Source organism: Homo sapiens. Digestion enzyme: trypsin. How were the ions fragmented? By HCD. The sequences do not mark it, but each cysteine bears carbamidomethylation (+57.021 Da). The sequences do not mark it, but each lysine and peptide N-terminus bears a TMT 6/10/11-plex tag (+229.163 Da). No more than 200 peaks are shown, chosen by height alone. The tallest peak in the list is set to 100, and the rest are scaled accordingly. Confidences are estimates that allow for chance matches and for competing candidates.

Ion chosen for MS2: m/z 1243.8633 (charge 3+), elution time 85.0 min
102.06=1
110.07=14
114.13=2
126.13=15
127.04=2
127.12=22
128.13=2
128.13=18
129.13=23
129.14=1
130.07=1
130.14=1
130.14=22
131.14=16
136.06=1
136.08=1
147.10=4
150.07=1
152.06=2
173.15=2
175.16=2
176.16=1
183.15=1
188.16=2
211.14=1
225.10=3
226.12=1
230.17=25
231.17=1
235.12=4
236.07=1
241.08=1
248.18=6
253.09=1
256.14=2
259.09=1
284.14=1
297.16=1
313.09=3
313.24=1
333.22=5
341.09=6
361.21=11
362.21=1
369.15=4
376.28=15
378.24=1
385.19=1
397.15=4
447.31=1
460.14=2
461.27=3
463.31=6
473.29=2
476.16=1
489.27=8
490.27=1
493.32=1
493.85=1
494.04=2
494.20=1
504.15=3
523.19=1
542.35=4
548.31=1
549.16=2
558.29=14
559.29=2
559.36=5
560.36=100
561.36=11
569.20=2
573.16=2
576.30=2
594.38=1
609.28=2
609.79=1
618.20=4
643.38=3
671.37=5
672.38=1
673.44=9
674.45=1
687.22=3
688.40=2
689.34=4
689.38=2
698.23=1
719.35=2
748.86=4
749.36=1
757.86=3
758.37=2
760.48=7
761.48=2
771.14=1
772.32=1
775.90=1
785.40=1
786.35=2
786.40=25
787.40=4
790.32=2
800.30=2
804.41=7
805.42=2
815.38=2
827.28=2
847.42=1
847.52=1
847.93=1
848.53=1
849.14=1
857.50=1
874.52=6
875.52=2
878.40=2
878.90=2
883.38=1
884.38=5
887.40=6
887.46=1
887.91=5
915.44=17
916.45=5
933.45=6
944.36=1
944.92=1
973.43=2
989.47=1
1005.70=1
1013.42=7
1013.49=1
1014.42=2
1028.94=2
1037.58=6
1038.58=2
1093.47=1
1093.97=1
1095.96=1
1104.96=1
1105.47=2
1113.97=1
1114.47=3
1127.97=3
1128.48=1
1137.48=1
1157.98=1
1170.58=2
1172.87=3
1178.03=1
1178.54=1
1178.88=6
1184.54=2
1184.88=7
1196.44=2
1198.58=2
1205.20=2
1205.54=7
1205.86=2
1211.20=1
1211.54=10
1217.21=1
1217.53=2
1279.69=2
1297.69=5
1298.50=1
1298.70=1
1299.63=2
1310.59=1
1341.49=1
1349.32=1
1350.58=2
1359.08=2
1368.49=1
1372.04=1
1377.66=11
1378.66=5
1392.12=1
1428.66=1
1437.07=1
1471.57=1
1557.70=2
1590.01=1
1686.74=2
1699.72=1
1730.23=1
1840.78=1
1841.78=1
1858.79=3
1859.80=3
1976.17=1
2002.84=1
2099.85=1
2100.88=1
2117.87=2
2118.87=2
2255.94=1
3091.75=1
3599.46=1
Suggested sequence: MQS[+79.9663]LDEPWTEEEGDGSDHPY[+79.9663]YNSIPSK (prob. 95%)
Monoisotopic mass: 3728.5673 Da
Precursor error: +0.2 ppm
Share of listed intensity explained: 74%
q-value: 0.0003
Protein: SHC-transforming protein 3 (SHC3, Q92529)
Location: 322-348
Precursor neutral mass: 3728.568 Da
Identified fragments: 560.36 (y3), 786.40 (b5-H3PO4), 230.17 (cleaved tag), 129.13 (reporter ion), 130.14 (reporter ion), 127.12 (reporter ion), 128.13 (reporter ion), 915.44 (b6-H3PO4), 131.14 (reporter ion), 126.13 (reporter ion), 376.28 (y1), 110.07 (Imm-H), 558.29 (b3-H3PO4), 561.36 (y3 isotope), 361.21 (b1), 1377.66 (y9), 673.44 (y4), 489.27 (b2), 1013.42 (b6), 760.48 (y5), 874.52 (y6), 1037.58 (y7), 341.09 (internal PY[+79.9663]), 463.31 (y2), 887.40 (y13^2), 333.22 (a1), 671.37 (b4-H3PO4), 887.91 (y13^2 isotope), 884.38 (b5), 1378.66 (y9 isotope), 916.45 (b6-H3PO4 isotope), 618.20 (internal PY[+79.9663]YN), 542.35 (y3-H2O), 748.86 (y10-H2O^2), 235.12 (internal HP), 689.34 (y9^2), 787.40 (b5-H3PO4 isotope), 397.15 (internal GSDH), 313.09 (internal PY[+79.9663]-CO), 757.86 (y10^2), 504.15 (internal PY[+79.9663]Y), 1127.97 (b18-H3PO4^2), 225.10 (internal DH-CO), 1859.80 (b14-H3PO4 isotope), 1858.79 (b14-H3PO4), 461.27 (a2), 1359.08 (y21^2), 1038.58 (y7 isotope), 878.40 (y13-H2O^2), 128.13 (reporter ion), 1686.74 (b12-H3PO4), 1198.58 (b8-H3PO4), 875.52 (y6 isotope), 559.29 (b3-H3PO4 isotope), 761.48 (y5 isotope), 2117.87 (b17-H3PO4), 2118.87 (b17-H3PO4 isotope), 973.43 (y15^2), 1014.42 (b6 isotope), 1557.70 (b11-H3PO4), 878.90 (y13-H2O^2 isotope), 1299.63 (b9-H3PO4), 256.14 (internal PW-CO), 1350.58 (y21-NH3^2), 758.37 (y10^2 isotope), 815.38 (y11^2), 1028.94 (y16-H2O^2), 674.45 (y4 isotope), 130.14 (reporter ion), 231.17 (cleaved tag isotope), 672.38 (b4-H3PO4 isotope), 211.14 (internal IP), 1128.48 (b18-H3PO4^2 isotope), 385.19 (internal PWT), 253.09 (internal DH), 1428.66 (b10-H3PO4), 857.50 (y6-NH3), 362.21 (b1 isotope), 1157.98 (y18-H2O^2), 183.15 (internal IP-CO), 490.27 (b2 isotope), 2002.84 (b16-H3PO4), 129.14 (reporter ion), 259.09 (internal EE), 944.92 (y14^2), 241.08 (internal EE-H2O), 102.06 (Imm-E), 136.08 (Imm-Y), 749.36 (y10-H2O^2 isotope), 284.14 (internal PW), 772.32 (internal PWTEEE), 1211.20 (precursor-H3PO4^3)